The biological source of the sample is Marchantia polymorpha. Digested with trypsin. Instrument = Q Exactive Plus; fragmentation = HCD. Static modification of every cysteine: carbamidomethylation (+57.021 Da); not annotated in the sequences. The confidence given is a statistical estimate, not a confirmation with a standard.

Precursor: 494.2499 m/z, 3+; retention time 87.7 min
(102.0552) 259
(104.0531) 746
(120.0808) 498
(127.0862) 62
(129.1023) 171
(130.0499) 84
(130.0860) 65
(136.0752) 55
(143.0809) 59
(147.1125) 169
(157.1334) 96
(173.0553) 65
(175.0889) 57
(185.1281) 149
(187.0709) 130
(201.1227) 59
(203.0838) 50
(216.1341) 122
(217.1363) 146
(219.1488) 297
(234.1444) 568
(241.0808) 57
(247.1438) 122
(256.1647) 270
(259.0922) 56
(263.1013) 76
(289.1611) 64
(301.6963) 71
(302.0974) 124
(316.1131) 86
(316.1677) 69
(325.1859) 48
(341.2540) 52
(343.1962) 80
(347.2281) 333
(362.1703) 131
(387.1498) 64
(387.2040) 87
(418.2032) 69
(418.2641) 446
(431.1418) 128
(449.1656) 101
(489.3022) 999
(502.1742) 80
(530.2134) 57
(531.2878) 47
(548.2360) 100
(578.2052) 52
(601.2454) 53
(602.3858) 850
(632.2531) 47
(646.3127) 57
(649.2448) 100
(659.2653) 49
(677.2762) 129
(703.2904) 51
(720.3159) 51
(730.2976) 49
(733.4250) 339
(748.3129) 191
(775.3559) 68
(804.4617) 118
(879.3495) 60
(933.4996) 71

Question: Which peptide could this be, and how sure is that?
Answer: VFDGEEAMLAALSK
Estimated confidence: 0.99

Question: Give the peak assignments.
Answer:
  102.06 imm(E)
  104.05 imm(M)
  120.08 imm(F)
  129.10 y1-H2O+
  130.09 y1-NH3+
  143.08 int AA
  147.11 y1+
  157.13 int LA-CO
  173.06 int DG
  175.09 int AM-CO
  185.13 int LA
  187.07 int GE
  201.12 y4-NH3++
  203.08 int AM
  216.13 y2-H2O+
  219.15 a2+
  234.14 y2+
  241.08 int EE-H2O
  247.14 b2+
  256.16 int LAA
  259.09 int EE
  263.10 int FD
  301.70 y6++
  302.10 int DGE
  316.11 int GEE
  316.17 int AML
  343.20 int AALS
  347.23 y3+
  362.17 b3+
  387.15 int GEEA
  387.20 int AMLA
  418.26 y4+
  431.14 int DGEE
  449.17 int FDGE
  489.30 y5+
  548.24 b5+
  602.39 y6+
  659.27 b6-H2O+
  677.28 b6+
  720.32 a7+
  730.30 b7-H2O+
  733.43 y7+
  748.31 b7+
  804.46 y8+
  879.35 b8+
  933.50 y9+

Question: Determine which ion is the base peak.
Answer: The ion y5+ accounts for m/z 489.3022: the last 5 residues (AALSK), charge 1+.

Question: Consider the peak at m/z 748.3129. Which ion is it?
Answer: m/z: 748.3129 | Ion: b7+ | Description: the first 7 residues (VFDGEEA), charge 1+

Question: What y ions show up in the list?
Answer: y1, y2, y3, y4, y5, y6, y7, y8 and y9.